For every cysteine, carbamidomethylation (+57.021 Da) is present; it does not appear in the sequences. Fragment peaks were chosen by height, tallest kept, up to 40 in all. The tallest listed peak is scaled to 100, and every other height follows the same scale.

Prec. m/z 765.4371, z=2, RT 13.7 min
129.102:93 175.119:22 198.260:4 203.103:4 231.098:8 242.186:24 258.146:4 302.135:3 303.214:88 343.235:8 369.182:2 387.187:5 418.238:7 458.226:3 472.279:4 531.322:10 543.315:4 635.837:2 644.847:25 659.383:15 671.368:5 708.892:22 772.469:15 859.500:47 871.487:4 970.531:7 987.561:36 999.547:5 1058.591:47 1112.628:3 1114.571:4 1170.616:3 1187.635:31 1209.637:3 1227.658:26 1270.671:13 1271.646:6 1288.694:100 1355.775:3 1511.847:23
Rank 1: IKTEAQSLQLDKR - 99%
PTMs: none; Elemental formula: C65H116N20O22; Bonds covered: 12 of 12; Organism: Sordaria macrospora; Neutral mass: 1528.860 Da
Peak labels:
129.102 93 ?
175.119 22 y(1)
198.260 4 ?
203.103 4 TE-28 internal
231.098 8 TE internal
242.186 24 b(2)
258.146 4 ?
302.135 3 TEA internal
303.214 88 y(2)
343.235 8 b(3)
369.182 2 ?
387.187 5 ?
418.238 7 y(3)
458.226 3 ?
472.279 4 b(4)
531.322 10 y(4)
543.315 4 b(5)
635.837 2 y(11)-18^2
644.847 25 y(11)^2
659.383 15 y(5)
671.368 5 b(6)
708.892 22 y(12)^2
772.469 15 y(6)
859.500 47 y(7)
871.487 4 b(8)
970.531 7 y(8)-17
987.561 36 y(8)
999.547 5 b(9)
1058.591 47 y(9)
1112.628 3 b(10)
1114.571 4 ?
1170.616 3 y(10)-17
1187.635 31 y(10)
1209.637 3 b(11)-18
1227.658 26 b(11)
1270.671 13 y(11)-18
1271.646 6 y(11)-17
1288.694 100 y(11)
1355.775 3 ?
1511.847 23 ?

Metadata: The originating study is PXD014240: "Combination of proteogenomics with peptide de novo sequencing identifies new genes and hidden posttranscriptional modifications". The sample is from Sordaria macrospora. Sample conditions: strain: R19027 (wild type); genotype: wild type; genome: PRJNA391581; material: mycelium; time: 7 days; medium: BMM liquid medium; method: trypsin digestion, pH 8. The proteins had been digested by trypsin.